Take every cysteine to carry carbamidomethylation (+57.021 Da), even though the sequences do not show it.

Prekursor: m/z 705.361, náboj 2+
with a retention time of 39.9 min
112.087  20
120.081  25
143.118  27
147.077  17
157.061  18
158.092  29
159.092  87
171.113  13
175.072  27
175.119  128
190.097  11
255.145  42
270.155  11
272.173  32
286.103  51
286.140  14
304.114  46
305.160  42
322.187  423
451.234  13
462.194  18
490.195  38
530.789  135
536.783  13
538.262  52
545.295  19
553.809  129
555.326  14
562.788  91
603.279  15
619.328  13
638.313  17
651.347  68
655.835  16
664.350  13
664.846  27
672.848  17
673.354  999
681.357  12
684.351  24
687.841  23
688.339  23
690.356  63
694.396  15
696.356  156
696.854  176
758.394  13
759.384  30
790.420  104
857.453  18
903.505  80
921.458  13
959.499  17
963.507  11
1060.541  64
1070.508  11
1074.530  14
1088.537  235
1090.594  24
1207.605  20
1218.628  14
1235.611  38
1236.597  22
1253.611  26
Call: SSEWIRISEFR
Estimated probability: 99%
Modifications: none | Molecular formula: C63H96N18O19
Peak identities:
112.087 → imm. R-17
120.081 → imm. F
147.077 → a2
157.061 → b2-18
158.092 → y1-17
159.092 → imm. W
175.072 → b2
175.119 → y1
286.103 → b3-18
304.114 → b3
305.160 → y2-17
322.187 → y2
451.234 → y3
490.195 → b4
538.262 → y4
545.295 → y8-17^2+
553.809 → y8^2+
603.279 → b5
651.347 → y5
696.356 → prec-18^2+
696.854 → prec-17^2+
759.384 → b6
790.420 → y6-17
903.505 → y7-17
959.499 → b8
1060.541 → a9
1088.537 → b9
1207.605 → a10
1218.628 → y9-17
1235.611 → b10

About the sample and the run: Sample details: run type: standard. The peptide ions were fragmented by HCD. Sample: chemically synthesised peptides.